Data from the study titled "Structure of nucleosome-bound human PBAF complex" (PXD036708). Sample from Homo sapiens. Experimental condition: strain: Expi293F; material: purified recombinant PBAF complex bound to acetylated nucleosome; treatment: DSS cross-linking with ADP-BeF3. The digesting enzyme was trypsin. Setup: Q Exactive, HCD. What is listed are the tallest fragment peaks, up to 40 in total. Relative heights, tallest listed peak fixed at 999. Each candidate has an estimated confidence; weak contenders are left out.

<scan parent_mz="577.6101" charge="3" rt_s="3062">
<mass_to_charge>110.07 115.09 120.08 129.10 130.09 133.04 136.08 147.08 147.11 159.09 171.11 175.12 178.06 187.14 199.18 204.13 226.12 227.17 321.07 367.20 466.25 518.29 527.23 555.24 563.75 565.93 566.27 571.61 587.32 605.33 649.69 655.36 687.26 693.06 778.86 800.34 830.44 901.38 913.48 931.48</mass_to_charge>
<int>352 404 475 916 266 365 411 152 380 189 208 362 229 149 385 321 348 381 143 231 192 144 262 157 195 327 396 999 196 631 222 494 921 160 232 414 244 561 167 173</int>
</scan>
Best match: KLEFSPQTLC(+57.02)C(+57.02)YGK
Estimated probability: 99%
Modifications: carbamidomethylation on C10 and carbamidomethylation on C11
Elemental formula: C76H119N19O23S2
Calculated monoisotopic mass: 1729.8168 Da
Matched intensity: 66%
Species: Homo sapiens
Measured neutral mass: 1729.808 Da
Marked peaks:
  571.61 precursor-H2O+++
  687.26 y(5)+
  129.10 y(1)-H2O+
  605.33 b(5)+
  901.38 y(7)+
  120.08 imm(F)
  800.34 y(6)+
  136.08 imm(Y)
  147.11 y(1)+
  133.04 imm(C(cam))
  226.12 internal-PQ
  204.13 y(2)+
  130.09 y(1)-NH3+
  527.23 y(4)+
  830.44 b(7)+
  367.20 y(3)+
  587.32 b(5)-H2O+
  563.75 y(9)++
  466.25 b(8)++
  931.48 b(8)+
  913.48 b(8)-H2O+
  555.24 y(9)-NH3++
  518.29 b(4)+
  321.07 internal-C(+57.02)C(+57.02)